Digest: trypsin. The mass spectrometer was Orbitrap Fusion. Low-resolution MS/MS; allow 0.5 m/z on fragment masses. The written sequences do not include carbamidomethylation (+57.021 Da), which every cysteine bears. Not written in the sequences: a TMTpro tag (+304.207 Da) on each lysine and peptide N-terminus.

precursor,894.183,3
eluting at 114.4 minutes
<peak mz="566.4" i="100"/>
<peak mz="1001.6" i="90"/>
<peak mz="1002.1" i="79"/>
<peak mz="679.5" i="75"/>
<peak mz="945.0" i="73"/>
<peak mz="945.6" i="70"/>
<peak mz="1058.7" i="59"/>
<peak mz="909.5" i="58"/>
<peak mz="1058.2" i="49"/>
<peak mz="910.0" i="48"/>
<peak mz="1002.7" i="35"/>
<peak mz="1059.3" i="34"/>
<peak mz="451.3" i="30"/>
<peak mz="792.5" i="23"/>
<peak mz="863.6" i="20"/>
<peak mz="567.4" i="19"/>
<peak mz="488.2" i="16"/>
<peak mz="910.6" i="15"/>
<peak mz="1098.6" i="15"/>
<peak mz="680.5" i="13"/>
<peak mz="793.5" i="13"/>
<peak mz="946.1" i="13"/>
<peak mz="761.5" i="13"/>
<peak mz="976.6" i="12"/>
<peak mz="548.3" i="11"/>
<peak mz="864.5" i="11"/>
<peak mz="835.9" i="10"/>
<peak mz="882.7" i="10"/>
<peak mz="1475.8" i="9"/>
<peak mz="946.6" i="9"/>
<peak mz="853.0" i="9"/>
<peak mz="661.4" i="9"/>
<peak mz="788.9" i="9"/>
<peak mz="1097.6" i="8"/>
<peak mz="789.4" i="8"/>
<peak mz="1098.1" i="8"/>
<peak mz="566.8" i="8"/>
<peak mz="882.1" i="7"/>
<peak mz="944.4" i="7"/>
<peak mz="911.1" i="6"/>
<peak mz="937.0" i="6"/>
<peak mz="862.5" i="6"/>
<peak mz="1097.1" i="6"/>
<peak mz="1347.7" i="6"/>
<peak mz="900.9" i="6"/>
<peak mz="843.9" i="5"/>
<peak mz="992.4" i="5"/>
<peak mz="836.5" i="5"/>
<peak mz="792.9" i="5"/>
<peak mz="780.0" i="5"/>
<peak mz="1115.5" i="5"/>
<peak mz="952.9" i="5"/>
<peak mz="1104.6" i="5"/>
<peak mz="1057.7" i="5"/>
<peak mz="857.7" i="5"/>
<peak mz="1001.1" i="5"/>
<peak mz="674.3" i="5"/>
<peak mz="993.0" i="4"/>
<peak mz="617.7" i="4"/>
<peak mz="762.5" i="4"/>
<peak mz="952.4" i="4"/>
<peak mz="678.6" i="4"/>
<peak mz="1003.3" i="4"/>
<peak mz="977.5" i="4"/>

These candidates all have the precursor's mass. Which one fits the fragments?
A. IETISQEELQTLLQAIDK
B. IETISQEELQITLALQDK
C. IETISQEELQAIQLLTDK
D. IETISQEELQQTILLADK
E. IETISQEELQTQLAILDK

E; IETISQEELQTQLAILDK. How many b and y ions match? 10 for A, 8 for B, 9 for C, 9 for D and 12 for E.

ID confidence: confident
Ion assignments: y1 451.3, y2 566.4, y3 679.5, y4 792.5, y5 863.6, y7 1104.6, b4 761.5, b9 1347.7, b9^2+ 674.3, b10 1475.8, b13^2+ 909.5, b14^2+ 945.0, b15^2+ 1001.6, b16^2+ 1058.2, b17^2+ 1115.5, y2-H2O 548.3, y3-H2O 661.4, b11^2+ or y11^2+ 788.9, y12^2+ or b12^2+ 853.0, y6 or b6 976.6, y3 M+1 680.5, b4 M+1 762.5, y5 M+1 864.5